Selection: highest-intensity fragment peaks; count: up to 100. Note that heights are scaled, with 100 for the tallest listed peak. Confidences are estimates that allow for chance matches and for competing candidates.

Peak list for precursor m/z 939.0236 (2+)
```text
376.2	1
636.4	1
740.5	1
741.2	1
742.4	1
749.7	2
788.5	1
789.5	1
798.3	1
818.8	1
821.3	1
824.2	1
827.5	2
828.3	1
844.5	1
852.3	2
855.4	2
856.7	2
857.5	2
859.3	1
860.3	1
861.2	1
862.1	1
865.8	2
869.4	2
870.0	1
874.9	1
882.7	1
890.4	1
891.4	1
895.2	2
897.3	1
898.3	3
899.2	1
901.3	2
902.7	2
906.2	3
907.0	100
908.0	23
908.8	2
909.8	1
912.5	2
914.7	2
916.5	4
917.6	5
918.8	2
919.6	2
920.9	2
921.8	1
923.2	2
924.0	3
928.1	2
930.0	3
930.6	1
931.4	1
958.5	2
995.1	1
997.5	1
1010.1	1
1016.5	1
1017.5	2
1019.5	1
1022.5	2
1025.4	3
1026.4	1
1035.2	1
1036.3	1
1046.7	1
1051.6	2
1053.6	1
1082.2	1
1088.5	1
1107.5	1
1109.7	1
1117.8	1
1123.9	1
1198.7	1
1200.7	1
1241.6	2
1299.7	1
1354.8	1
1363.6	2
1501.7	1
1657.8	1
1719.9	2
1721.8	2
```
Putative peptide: [+229.1629]-QGVC[+125.0477]IGLSEIM[+15.9949]K[+229.1629], probability 90%
Modified residues: a TMT 6/10/11-plex tag on the N-terminus, N-ethylmaleimide on C4, oxidation on M11 and a TMT 6/10/11-plex tag on K12
Molecular formula: C76[13C]8H143N17[15N]2O24S2
Mass error: +6.5 ppm
Intensity explained: 5%
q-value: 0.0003
Protein: Stalled ribosome sensor GCN1 (Gcn1, E9PVA8)
Precursor neutral mass: 1876.033 Da
Stretches of unproven order: Q1-I5, G6-L7, S8-E9, I10-K12
Labelled peaks: 930.0 is p-18^2; 1025.4 is b7; 852.3 is y5; 1022.5 is y7; 1241.6 is b9; 1026.4 is b7 iso1

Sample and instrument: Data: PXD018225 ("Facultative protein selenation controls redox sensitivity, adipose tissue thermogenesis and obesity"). Derived from Mus musculus. The enzyme used for digestion was trypsin. Instrument used: LTQ Orbitrap Velos. Fragmentation used: CID. Fragments were measured at unit resolution, so match them within 0.5 m/z.